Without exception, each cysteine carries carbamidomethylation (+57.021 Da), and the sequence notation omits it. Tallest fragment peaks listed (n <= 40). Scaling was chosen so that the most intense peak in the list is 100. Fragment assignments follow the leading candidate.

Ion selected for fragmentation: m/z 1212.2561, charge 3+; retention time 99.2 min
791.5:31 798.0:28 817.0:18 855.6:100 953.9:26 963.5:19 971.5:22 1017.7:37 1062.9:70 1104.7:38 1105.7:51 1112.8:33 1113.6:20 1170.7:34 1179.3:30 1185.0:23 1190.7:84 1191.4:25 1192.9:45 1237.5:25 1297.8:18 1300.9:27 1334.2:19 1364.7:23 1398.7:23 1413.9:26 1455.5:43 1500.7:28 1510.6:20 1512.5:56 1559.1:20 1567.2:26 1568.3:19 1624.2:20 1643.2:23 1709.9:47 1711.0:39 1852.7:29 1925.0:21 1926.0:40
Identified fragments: {"y(8)": 791.5, "y(10) +PE": 1017.7, "y(11) +S": 1104.7, "y(13) +M[Oxidation]I": 1364.7, "y(16) +PTF": 1709.9, "y(16)^2": 855.6, "y(22)^2": 1112.8, "y(26)^2": 1334.2, "y(27)^2 +E": 1398.7, "y(28)^2 +L": 1455.5, "y(30)^2 +SH": 1567.2, "b(14)": 1510.6, "b(19)": 1926.0, "b(19)^2": 963.5, "b(25)-H2O^2": 1300.9, "b(27)-H2O^2": 1413.9, "b(32)-H2O^2": 1643.2, "b(21)^2 or y(21)^2": 1062.9, "y(16)+i": 1711.0}
Best candidate: GISEDSHLESLQDVGQ[Deamidated]SAAPTFM[Oxidation]ISPETVTGTGKK (tentative, 60%); else GISEDSHLESLQDVGQSAAPTFM[Oxidation]ISPETVTGTGKK at M+1 (speculative, 15%); else GISEDSHLESLQ[Deamidated]DVGQSAAPTFM[Oxidation]ISPETVTGTGKK (speculative, 5%)
Neutral mass: 3633.746 Da

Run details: The sample material stems from Homo sapiens. Sample conditions: strain: CAL-51; material: cell lysate immunoprecipitate; health: breast carcinoma; treatment: PI3K alpha pull-down (p85alpha + p110alpha antibodies); extract: SDS-PAGE gel band above 170 kDa. The peptides come from proteins digested with trypsin. Which instrument? LTQ Orbitrap Elite. MS2 resolution: low (0.5 m/z tolerance).